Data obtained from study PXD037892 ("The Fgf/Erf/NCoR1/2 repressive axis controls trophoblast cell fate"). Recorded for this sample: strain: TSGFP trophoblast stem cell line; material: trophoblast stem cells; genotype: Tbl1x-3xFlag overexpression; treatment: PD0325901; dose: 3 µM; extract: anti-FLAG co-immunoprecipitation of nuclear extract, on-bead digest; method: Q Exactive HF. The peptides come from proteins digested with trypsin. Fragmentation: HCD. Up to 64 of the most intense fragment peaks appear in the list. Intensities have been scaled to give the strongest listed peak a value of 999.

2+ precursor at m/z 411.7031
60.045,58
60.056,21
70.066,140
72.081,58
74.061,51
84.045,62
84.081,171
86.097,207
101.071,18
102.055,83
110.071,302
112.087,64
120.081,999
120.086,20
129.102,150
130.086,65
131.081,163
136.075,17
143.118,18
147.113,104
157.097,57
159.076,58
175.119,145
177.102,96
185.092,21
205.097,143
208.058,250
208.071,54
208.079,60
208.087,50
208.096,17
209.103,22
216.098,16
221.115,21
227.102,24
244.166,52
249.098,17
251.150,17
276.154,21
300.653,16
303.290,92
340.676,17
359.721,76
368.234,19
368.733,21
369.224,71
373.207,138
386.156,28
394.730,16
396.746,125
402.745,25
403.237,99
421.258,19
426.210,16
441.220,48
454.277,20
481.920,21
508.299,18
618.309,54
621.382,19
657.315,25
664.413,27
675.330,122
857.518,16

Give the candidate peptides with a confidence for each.
FGSGTPEK
How sure: very high
Also possible: none found

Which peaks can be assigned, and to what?
147.113 → y(1)+
276.154 → y(2)+
373.207 → y(3)+
618.309 → y(6)+
675.330 → y(7)+
205.097 → b(2)+
129.102 → y(1)-H2O+
130.086 → y(1)-NH3+
300.653 → y(6)-H2O++
657.315 → y(7)-H2O+
177.102 → a(2)+
60.045 → S immonium
70.066 → P immonium
74.061 → T immonium
84.045 → E-H2O immonium
84.081 → K-NH3 immonium
102.055 → E immonium
120.081 → F immonium

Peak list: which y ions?
y1, y2, y3, y6 and y7.